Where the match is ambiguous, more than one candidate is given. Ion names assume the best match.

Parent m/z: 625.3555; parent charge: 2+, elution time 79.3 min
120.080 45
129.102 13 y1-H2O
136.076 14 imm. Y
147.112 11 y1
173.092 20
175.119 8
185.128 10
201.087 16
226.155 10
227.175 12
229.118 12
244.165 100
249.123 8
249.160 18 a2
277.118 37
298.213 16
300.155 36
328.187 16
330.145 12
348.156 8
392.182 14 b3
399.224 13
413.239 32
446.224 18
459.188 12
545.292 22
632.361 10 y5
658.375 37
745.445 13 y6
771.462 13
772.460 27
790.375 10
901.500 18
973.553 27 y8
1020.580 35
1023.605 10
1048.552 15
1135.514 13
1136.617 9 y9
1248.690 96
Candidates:
  LYDIIKDLEK: 0.90
Modified residues: none | Monoisotopic mass: 1248.6966 Da | Measured neutral mass: 1248.696 Da | Order not shown by the fragments: K6-E9
Another precursor seems to contribute: EAFEILVSDPK (2+, m/z 624.33): 201.087 b2, 244.165 y2, 348.156 b3, 446.224 y4, 545.292 y5, 658.375 y6, 771.462 y7

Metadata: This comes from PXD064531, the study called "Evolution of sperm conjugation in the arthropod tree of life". Recorded for this sample: organism: Cuerna striata; material: spermatostyles (pooled from several males); extract: SDS-PAGE gel slice, in-gel tryptic digest; fraction: gel slice 3. Enzymatic digestion was performed using trypsin. Instrument: Orbitrap Fusion Lumos.